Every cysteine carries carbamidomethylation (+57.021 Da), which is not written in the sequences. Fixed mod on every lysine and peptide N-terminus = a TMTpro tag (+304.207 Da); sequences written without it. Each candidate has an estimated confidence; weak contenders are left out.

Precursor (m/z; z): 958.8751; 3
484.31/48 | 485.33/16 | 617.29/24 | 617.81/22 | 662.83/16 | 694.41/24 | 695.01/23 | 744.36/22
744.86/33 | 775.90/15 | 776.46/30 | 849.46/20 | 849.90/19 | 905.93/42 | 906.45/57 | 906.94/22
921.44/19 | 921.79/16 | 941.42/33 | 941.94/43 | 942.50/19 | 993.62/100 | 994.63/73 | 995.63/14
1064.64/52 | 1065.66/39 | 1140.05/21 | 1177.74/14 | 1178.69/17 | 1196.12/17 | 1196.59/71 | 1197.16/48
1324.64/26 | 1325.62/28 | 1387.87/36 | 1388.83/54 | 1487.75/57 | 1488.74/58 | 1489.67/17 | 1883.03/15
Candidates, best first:
- LYVAAGADCVYPILAPVEAIPVLR (probable, 90%)
Chemical formula: C128[13C]7H217N29[15N]2O35S
Calculated monoisotopic mass: 2873.6050 Da
Share of listed intensity explained: 59%
Bonds covered: 7 of 23
Protein match: Putative carboxyvinyl-carboxyphosphonate phosphorylmutase (KY5_4925c, A0A291QER4)
Protein positions: 168-191
Order not shown by the fragments: L1-V10, P12-I13, P16-A19, P21-R24
Peak identities: 484.31 y4; 485.33 y4 M+1; 662.83 b10^2; 694.41 y13^2; 744.36 b11^2; 776.46 y14^2; 849.46 b13^2; 906.45 b14^2; 941.94 b15^2; 993.62 y9; 994.63 y9 M+1; 1064.64 y10; 1140.05 b19^2; 1177.74 y11; 1196.59 b20^2; 1324.64 b10; 1387.87 y13; 1487.75 b11; 1488.74 b11 M+1

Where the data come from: The sample comes from Streptomyces formicae. The proteins had been digested by trypsin. Run on Orbitrap Eclipse, fragmented with CID. The fragment scans are low resolution (about ±0.5 m/z).